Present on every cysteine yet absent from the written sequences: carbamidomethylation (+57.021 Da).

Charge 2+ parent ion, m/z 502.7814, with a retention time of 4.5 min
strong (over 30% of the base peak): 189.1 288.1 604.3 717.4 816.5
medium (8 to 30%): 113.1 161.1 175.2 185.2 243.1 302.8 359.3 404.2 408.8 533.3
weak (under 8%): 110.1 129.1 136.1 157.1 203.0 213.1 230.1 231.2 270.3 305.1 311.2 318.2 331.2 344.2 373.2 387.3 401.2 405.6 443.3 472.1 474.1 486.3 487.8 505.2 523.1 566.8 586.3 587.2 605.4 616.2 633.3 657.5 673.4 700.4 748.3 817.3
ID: GMVIAETKR
Posterior probability: 0.99
PTMs: none
Molecular formula: C42H77N13O13S
Calculated mass: 1003.5485 Da
Precursor mass error: -0.2 ppm
Backbone bonds with an ion: 6 of 8
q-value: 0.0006
Observed mass: 1003.548 Da
Order taken from the database: G1-M2, T7-K8
Assignments:
157.1: y1-H2O
161.1: a2
175.2: y1
189.1: b2
288.1: b3
302.8: y5 2+
359.3: y6 2+
387.3: y3-NH3
401.2: b4
404.2: y3
408.8: y7 2+
533.3: y4
586.3: y5-H2O
587.2: y5-NH3
604.3: y5
605.4: y5 isotope
700.4: y6-NH3
717.4: y6
816.5: y7
817.3: y7 isotope

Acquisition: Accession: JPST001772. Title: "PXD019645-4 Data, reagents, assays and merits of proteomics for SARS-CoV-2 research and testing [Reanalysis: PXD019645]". Peptides were generated by digestion with trypsin. Instrument for these spectra: Orbitrap Fusion Lumos. The fragment scans are low resolution (about ±0.5 m/z).